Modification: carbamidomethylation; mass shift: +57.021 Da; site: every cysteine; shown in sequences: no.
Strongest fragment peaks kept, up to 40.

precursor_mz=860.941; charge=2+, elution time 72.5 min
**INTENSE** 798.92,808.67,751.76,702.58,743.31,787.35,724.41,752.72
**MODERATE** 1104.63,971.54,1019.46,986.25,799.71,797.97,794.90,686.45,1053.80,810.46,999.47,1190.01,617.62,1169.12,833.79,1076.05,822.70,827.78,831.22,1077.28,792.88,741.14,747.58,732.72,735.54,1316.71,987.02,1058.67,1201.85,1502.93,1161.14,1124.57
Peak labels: 617.62 -> y6; 686.45 -> b12(2+); 702.58 -> b6; 808.67 -> b14(2+); 1019.46 -> y9; 1104.63 -> b9; 1201.85 -> b10; 1316.71 -> y12; 1502.93 -> b13
Putative peptide: KIYPTVNCQPLGMIS
Posterior probability: 99%
Mods: only the fixed ones | Monoisotopic mass: 1719.8688 Da | Intensity explained: 26% | Bond coverage: 7 of 14 | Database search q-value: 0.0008 | Protein's organism: Homo sapiens | Specificity: one end was not made by the enzyme | Order taken from the database: K1-Y3, P4-V6, N7-Q9, L11-G12

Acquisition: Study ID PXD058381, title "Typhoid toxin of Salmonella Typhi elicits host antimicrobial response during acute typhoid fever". The sample originates from Homo sapiens. Protein digestion was performed with trypsin. These are CID spectra acquired on LTQ Orbitrap Elite. Fragment tolerance: 0.5 m/z.